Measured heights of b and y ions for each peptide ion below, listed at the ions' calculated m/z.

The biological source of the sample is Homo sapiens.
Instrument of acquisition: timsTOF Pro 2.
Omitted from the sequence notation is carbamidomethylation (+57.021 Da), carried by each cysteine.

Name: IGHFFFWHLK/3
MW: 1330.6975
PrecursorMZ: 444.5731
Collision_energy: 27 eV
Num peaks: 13
308.172 62 b3
397.256 100 y3
455.240 61 b4
581.303 66 y8^2+
583.335 51 y4
593.303 54 b9^2+
602.309 43 b5
609.814 59 y9^2+
730.404 54 y5
749.377 6 b6
877.472 48 y6
1024.540 26 y7
1072.515 26 b8

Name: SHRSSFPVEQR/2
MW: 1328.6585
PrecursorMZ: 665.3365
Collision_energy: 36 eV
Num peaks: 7
303.178 48 y2
432.220 54 y3
531.289 100 y4
628.341 69 y5
702.332 9 b6
799.385 93 b7
898.453 87 b8

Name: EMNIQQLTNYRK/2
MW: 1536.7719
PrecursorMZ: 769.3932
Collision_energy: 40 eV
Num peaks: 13
375.133 66 b3
466.277 43 y3
488.217 64 b4
580.320 48 y4
616.276 72 b5
681.368 51 y5
744.334 56 b6
794.452 92 y6
857.419 29 b7
922.510 100 y7
1050.569 70 y8
1163.653 44 y9
1277.696 13 y10

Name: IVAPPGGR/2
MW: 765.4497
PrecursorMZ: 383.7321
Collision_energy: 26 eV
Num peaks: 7
213.160 14 b2
284.197 45 b3
289.162 12 y3
386.215 49 y4
483.267 100 y5
554.305 71 y6
653.373 39 y7

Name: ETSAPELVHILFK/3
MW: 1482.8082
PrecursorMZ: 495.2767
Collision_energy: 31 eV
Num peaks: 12
294.181 60 y2
407.265 81 y3
499.805 99 y8^2+
520.349 47 y4
548.332 100 y9^2+
583.850 56 y10^2+
657.408 39 y5
756.477 33 y6
869.561 58 y7
998.603 38 y8
1095.656 15 y9
1166.693 38 y10

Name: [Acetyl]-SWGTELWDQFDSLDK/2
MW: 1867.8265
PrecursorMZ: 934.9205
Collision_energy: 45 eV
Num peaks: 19
262.140 60 y2
316.129 94 b2
373.151 55 b3
375.224 58 y3
462.256 40 y4
474.198 100 b4
577.283 57 y5
603.241 77 b5
716.325 73 b6
724.351 51 y6
852.410 58 y7
902.404 58 b7
967.437 99 y8
1145.490 42 b9
1153.516 68 y9
1266.600 23 y10
1395.643 40 y11
1496.690 42 y12
1553.712 19 y13

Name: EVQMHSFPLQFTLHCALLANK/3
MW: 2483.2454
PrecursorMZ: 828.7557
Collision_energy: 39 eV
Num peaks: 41
332.193 63 y3
357.177 100 b3
445.277 40 y4
463.747 55 y8^2+
488.217 49 b4
520.289 58 y9^2+
535.260 52 b9^2+
558.361 31 y5
570.813 66 y10^2+
599.290 76 b10^2+
625.276 75 b5
629.398 52 y6
672.824 74 b11^2+
708.377 37 y12^2+
712.308 90 b6
723.348 49 b12^2+
789.429 54 y7
813.445 60 y14^2+
848.419 53 b14^2+
859.377 37 b7
886.979 64 y15^2+
926.488 53 y8
928.435 29 b15^2+
930.495 44 y16^2+
956.429 46 b8
963.953 55 b16^2+
999.025 45 y17^2+
1020.495 40 b17^2+
1039.572 13 y9
1064.545 49 y18^2+
1069.514 36 b9
1077.037 54 b18^2+
1112.556 60 b19^2+
1128.574 37 y19^2+
1140.619 38 y10
1169.577 54 b20^2+
1197.572 43 b10
1287.688 17 y11
1344.641 25 b11
1415.746 32 y12
1445.688 29 b12

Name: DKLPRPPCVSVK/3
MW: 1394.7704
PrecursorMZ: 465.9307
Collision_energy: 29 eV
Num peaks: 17
244.129 55 b2
246.181 52 y2
357.213 54 b3
393.713 100 y7^2+
471.763 55 y8^2+
482.755 60 b8^2+
520.289 92 y9^2+
532.289 57 b9^2+
576.832 60 y10^2+
592.312 46 y5
610.367 40 b5
689.365 36 y6
786.418 16 y7
804.473 39 b7
942.519 5 y8
1039.572 22 y9
1150.604 18 b10

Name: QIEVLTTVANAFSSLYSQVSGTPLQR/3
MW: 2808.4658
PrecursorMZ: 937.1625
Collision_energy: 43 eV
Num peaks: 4
513.314 89 y4
857.484 100 y8
985.543 55 y9
1072.575 62 y10

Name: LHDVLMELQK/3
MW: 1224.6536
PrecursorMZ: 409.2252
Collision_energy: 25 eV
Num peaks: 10
275.171 47 y2
366.177 100 b3
381.215 7 y6^2+
388.255 39 y3
465.246 74 b4
517.298 88 y4
578.330 8 b5
648.339 33 y5
709.370 64 b6
838.413 37 b7